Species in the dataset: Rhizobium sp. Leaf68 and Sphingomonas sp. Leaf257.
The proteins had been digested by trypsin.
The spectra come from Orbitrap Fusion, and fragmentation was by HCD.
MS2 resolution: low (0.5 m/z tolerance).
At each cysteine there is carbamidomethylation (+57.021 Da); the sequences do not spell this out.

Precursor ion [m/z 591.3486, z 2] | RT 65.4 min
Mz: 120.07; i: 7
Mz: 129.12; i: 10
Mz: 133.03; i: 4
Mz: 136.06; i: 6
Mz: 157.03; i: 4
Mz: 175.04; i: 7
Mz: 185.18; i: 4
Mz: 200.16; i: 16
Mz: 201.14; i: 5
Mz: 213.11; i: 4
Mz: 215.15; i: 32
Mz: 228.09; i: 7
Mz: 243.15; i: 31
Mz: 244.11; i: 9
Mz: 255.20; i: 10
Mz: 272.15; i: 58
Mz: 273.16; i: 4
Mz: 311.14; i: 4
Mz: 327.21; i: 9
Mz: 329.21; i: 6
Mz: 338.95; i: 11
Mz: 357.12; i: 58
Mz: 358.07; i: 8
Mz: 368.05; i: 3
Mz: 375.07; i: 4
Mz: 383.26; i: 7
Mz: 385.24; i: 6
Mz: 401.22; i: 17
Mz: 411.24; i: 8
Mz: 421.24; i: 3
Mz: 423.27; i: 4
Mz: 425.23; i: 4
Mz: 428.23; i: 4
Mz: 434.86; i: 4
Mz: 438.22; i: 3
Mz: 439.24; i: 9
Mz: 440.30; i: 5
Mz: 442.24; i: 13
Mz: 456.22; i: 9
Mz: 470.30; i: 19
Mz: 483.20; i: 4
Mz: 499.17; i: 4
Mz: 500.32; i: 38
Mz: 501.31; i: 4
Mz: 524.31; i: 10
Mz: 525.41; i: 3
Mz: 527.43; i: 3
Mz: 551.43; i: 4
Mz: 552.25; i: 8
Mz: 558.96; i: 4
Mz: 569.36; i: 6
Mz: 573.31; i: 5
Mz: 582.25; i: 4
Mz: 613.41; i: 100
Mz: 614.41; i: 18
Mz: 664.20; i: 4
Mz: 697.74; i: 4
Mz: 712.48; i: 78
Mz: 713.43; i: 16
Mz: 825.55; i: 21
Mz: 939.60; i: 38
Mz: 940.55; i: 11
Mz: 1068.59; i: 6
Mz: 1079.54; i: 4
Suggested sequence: IENLVLVEPR (prob. 0.99)
Modified residues: none
Elemental formula: C53H92N14O16
Calculated mass: 1180.6816 Da
Precursor error: +0.9 ppm
Bond coverage: 9 of 9
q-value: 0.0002
Measured neutral mass: 1180.683 Da
Order not shown by the fragments: none
Fragment matches:
175.04 y1
272.15 y2
401.22 y3
500.32 y4
613.41 y5
712.48 y6
825.55 y7
939.60 y8
1068.59 y9
243.15 b2
357.12 b3
470.30 b4
569.36 b5
255.20 y2-NH3
383.26 y3-H2O
483.20 y4-NH3
551.43 b5-H2O
552.25 b5-NH3
215.15 a2
329.21 a3
442.24 a4
358.07 b3 13C
501.31 y4 13C
614.41 y5 13C
713.43 y6 13C
940.55 y8 13C